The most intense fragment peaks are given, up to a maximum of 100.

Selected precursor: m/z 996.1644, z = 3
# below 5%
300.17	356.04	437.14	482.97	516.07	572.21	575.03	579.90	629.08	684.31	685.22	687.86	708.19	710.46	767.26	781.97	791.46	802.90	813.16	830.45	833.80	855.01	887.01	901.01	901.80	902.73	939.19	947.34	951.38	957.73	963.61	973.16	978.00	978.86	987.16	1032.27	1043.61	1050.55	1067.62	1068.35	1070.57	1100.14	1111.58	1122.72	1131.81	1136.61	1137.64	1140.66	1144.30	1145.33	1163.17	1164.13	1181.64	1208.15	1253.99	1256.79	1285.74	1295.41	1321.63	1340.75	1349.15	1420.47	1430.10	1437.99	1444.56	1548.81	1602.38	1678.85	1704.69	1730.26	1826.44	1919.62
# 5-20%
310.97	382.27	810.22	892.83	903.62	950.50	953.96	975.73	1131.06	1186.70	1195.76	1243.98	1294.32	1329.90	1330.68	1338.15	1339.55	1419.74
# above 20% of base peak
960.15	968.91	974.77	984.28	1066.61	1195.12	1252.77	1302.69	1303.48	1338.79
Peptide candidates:
1. M(+15.99)YATDQENVLWAEYLNQATALNGVKK (prob. 99%)
Mods: oxidation on M1; Calculated monoisotopic mass: 2985.4542 Da; Backbone bonds with an ion: 13 of 25; Source protein: Phosphoribosylaminoimidazole-succinocarboxamide synthase (purC, A0A2T5IIL1); Protein positions: 15-40; Taxon: Trichococcus patagoniensis; Observed mass: 2985.471 Da
Ion assignments:
1256.79 → y12
1419.74 → y13
1548.81 → y14
810.22 → y15++
903.62 → y16++
960.15 → y17++
1066.61 → y19++
1131.06 → y20++
1195.12 → y21++
1252.77 → y22++
1303.48 → y23++
1338.79 → y24++
892.83 → y24+++
310.97 → b2
482.97 → b4
1068.35 → b9
1043.61 → b17++
1294.32 → y23-H2O++
708.19 → b6-H2O
1243.98 → y22-H2O++ or y22-NH3++
1329.90 → y24-H2O++ or y24-NH3++

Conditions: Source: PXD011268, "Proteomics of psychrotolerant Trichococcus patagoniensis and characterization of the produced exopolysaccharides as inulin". This sample is of Trichococcus patagoniensis origin. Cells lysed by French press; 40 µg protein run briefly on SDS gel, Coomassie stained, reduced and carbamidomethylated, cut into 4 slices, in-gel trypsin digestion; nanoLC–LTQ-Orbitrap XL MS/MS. Conditions of this sample: strain: DSM 18806T; material: cells; treatment: growth at 30 °C; extract: French press lysate, in-gel tryptic digest; fraction: gel slice c. The peptides result from digestion with trypsin. Fragmented by CID. Fragments were measured at unit resolution, so match them within 0.5 m/z.